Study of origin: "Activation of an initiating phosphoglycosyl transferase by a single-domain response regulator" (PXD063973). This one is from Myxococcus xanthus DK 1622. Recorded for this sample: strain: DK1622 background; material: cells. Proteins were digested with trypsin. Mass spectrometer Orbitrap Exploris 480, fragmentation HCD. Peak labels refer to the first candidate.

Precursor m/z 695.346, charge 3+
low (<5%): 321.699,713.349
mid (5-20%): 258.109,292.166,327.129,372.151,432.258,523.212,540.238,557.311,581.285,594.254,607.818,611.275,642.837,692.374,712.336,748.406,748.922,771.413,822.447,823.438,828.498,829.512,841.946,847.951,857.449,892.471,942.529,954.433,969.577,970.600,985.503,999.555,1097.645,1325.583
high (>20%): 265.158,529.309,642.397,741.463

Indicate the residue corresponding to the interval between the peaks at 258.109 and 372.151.
It works out to 114.042, which fits asparagine (N) (residue mass 114.043).

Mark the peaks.
y4 432.258
y5 +P 529.309
y5^2+ 265.158
y6 +L 642.397
y6^2+ 321.699
y7 +V 741.463
y8 +S 828.498
y9 +N 942.529
y10 +G 999.555
b3 +ADA 258.109
b4 +N 372.151
b6 +PA 540.238
b7 +A 611.275
b8 +T 712.336
y19-H2O^2+ 847.951
b6-NH3 523.212
b7-NH3 594.254
b16-H2O 1325.583

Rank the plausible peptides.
{"ADANPAATTSGGAGNSVLPGLSR": 0.90}

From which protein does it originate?
GTP pyrophosphokinase (relA, O52177), residues 578 to 600.